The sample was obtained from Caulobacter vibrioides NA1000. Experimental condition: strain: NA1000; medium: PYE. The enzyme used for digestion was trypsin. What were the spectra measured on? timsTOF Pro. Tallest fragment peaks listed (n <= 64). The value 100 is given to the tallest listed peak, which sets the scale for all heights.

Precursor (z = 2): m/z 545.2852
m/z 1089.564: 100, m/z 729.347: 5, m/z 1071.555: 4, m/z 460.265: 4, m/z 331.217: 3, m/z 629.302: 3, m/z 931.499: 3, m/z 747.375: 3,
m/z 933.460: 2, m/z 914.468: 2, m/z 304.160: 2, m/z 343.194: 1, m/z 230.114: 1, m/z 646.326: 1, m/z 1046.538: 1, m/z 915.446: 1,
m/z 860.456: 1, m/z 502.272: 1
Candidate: SAALTADERR
Posterior probability: 99%
Elemental formula: C43H76N16O17; Calculated monoisotopic mass: 1088.5574 Da; Bonds covered: 7 of 9; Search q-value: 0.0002; Organism: Caulobacter vibrioides; Residues the ladder does not order: S1-A2, A6-D7
Fragment matches:
* 230.114 = b3
* 331.217 = y2
* 343.194 = b4
* 460.265 = y3
* 629.302 = y5-NH3
* 646.326 = y5
* 747.375 = y6
* 860.456 = y7
* 914.468 = y8-NH3
* 915.446 = b9
* 931.499 = y8
* 1089.564 = parent